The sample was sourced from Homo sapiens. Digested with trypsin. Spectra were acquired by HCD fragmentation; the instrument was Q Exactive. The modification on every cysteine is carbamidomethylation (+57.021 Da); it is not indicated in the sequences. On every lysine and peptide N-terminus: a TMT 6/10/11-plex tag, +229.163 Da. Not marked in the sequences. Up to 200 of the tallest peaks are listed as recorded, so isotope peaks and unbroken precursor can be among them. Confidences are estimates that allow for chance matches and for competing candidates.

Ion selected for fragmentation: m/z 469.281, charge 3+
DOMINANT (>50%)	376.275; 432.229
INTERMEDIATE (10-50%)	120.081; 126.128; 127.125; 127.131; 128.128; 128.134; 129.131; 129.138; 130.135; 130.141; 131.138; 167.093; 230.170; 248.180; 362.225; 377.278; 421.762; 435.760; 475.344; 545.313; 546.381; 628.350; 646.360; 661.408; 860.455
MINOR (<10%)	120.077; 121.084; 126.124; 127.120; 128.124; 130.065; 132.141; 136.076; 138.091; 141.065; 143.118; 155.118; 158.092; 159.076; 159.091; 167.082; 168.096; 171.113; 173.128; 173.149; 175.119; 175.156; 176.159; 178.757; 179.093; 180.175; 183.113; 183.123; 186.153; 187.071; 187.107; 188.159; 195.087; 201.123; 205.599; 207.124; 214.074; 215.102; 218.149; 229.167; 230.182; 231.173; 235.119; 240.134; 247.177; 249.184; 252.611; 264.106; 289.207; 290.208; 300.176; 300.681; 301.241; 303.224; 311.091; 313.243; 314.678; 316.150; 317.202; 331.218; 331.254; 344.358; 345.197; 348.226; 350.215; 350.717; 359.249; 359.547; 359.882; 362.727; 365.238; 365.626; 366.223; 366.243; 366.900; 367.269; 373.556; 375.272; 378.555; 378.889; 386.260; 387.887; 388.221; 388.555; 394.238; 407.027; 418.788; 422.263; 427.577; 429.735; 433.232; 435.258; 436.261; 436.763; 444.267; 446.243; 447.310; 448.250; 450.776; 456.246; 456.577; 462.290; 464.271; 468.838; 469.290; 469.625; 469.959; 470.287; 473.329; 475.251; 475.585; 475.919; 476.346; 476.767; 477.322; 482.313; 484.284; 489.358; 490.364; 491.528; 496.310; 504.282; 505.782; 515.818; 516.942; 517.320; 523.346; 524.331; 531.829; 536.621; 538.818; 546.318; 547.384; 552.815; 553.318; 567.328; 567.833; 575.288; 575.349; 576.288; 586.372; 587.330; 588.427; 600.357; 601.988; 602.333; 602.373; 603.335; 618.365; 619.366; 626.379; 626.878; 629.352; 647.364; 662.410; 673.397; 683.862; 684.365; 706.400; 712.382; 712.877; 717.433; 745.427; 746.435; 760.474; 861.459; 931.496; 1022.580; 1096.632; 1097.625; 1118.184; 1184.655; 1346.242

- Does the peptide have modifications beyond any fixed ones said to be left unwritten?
  No, there is none to report.

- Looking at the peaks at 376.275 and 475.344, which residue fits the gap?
  They sit 99.069 apart, and that matches valine (V) (residue mass 99.068).

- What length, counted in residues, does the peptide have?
  Length: 9 residues.

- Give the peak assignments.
  376.275 y_1
475.344 y_2
546.381 y_3
661.408 y_4
760.474 y_5
317.202 b_1
432.229 b_2
545.313 b_3
646.360 b_4
745.427 b_5
860.455 b_6
931.496 b_7
359.249 y_1-NH3
628.350 b_4-H2O
289.207 a_1
517.320 a_3
618.365 a_4
717.433 a_5
143.118 internal AV-CO
159.076 internal DA-CO
171.113 internal AV
173.128 internal TV-CO
183.113 internal TV-H2O
187.071 internal DA
187.107 internal VD-CO
201.123 internal TV
215.102 internal VD
316.150 internal TVD
230.170 tag ion
126.124 tag reporter
126.128 tag reporter
127.120 tag reporter
127.125 tag reporter
127.131 tag reporter
128.124 tag reporter
128.128 tag reporter
128.134 tag reporter
129.131 tag reporter
129.138 tag reporter
130.135 tag reporter
130.141 tag reporter
131.138 tag reporter
132.141 tag reporter iso1
231.173 tag ion iso1
290.208 a_1 iso1
377.278 y_1 iso1
433.232 b_2 iso1
476.346 y_2 iso1
546.318 b_3 iso1
547.384 y_3 iso1
619.366 a_4 iso1
629.352 b_4-H2O iso1
647.364 b_4 iso1
662.410 y_4 iso1
746.435 b_5 iso1
861.459 b_6 iso1

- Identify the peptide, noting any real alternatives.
  #1 SDLTVDAVK - very strong, 99%

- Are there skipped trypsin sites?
  There are none.

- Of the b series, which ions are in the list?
  b1, b2, b3, b4, b5, b6 and b7.

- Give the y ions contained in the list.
  y1, y2, y3, y4 and y5.